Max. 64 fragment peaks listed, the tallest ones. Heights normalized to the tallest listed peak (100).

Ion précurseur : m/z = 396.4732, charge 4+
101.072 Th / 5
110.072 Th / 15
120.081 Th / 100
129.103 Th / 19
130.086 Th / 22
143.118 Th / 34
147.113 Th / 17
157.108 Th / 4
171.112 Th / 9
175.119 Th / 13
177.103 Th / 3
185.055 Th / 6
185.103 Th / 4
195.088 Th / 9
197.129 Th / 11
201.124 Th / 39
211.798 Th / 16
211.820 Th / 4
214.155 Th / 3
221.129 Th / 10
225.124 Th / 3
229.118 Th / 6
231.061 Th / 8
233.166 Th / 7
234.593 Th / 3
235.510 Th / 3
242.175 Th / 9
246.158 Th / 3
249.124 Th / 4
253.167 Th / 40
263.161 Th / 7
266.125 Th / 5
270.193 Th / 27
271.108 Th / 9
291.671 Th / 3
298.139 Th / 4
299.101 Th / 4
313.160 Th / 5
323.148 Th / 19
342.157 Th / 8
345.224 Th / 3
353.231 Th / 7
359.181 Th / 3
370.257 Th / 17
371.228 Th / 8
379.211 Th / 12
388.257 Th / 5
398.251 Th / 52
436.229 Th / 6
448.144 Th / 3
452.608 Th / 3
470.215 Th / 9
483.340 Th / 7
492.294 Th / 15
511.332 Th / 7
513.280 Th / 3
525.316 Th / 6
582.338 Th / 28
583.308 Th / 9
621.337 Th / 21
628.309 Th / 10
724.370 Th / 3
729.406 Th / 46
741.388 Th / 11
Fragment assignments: y(1) at 147.113, y(3) at 388.257, y(4) at 525.316, y(4) 2+ at 263.161, y(5) at 582.338, y(5) 2+ at 291.671, y(6) at 729.406, b(2) at 270.193, b(3) at 398.251, b(4) at 511.332, b(6) at 741.388, y(1)-H2O at 129.103, y(1)-NH3 at 130.086, y(3)-NH3 at 371.228, b(2)-NH3 at 253.167, b(6)-NH3 at 724.370, a(3) at 370.257, a(4) at 483.340, internal-GH at 195.088, internal-LD-CO at 201.124, internal-LD at 229.118, internal-DD at 231.061, internal-HQ at 266.125, internal-GHQ at 323.148, internal-FGH at 342.157, internal-HQI at 379.211, internal-GHQI at 436.229, internal-FGHQ at 470.215, internal-RQLD at 513.280, imm. Q at 101.072, imm. H at 110.072, imm. F at 120.081
Rank 1: LRQLDDIFGHQIK
Match confidence: almost certain
PTMs: none
Elemental formula: C71H115N21O20
Calculated mass: 1581.8627 Da
Cleavages seen: 9 of 12
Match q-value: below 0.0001
Species: Bacillus subtilis
Measured neutral mass: 1581.864 Da
Order not shown by the fragments: L1-R2, Q11-I12

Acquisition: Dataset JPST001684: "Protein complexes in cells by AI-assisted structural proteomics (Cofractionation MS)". This one is from Bacillus subtilis subsp. subtilis str. 168. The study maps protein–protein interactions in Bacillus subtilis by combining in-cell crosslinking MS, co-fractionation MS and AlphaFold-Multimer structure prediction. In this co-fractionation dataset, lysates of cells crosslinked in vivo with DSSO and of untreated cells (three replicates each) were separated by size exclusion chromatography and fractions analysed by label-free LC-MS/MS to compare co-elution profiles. Protease for the digest: trypsin. Data acquired on Q Exactive.